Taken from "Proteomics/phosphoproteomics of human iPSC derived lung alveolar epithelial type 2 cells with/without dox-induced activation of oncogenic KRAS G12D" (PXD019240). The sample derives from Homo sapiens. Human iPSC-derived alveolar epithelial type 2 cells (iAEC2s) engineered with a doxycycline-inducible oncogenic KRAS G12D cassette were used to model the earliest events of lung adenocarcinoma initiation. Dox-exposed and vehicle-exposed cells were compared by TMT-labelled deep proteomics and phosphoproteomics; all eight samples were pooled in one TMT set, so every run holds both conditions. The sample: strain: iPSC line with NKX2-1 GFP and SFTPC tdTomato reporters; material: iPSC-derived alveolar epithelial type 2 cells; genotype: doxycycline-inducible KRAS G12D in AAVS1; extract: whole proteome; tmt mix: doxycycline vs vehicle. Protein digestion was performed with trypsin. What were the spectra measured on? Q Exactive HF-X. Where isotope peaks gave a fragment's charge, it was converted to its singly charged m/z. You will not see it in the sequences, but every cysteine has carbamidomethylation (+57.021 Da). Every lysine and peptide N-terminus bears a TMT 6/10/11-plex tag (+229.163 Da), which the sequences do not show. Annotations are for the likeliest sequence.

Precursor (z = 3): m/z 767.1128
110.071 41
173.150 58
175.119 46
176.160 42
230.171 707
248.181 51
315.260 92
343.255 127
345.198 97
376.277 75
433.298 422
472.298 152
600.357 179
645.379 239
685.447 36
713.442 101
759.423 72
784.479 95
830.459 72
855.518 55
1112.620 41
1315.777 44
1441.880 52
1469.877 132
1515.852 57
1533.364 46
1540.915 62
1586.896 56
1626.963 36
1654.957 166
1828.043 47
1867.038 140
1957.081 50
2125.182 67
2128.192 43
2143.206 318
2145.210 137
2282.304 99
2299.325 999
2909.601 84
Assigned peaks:
230.171: whole tag
315.260: a(1)
343.255: b(1)
376.277: y(1)
433.298: y(2)
472.298: b(2)
600.357: b(3)
645.379: y(4)
685.447: a(4)
713.442: b(4)
759.423: y(5)
784.479: b(5)
830.459: y(6)
855.518: b(6)
1112.620: b(8)
1315.777: y(8)
1441.880: a(9)
1469.877: b(9)
1515.852: y(10)
1540.915: b(10)
1586.896: y(11)
1626.963: a(11)
1654.957: b(11)
1828.043: y(13)
1867.038: b(13)
1957.081: y(14)
2299.325: precursor
Putative IDs:
* LEQIAAEQKANPDGK: confident
Formula: C92[13C]12H174N23[15N]3O31
Mass error: +0.6 ppm
Share of listed intensity explained: 79%
Bond coverage: 13 of 14
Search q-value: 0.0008
Source protein: RNA-binding protein Raly (RALY, Q9UKM9)
Protein's organism: Homo sapiens
Stretches of unproven order: P12-D13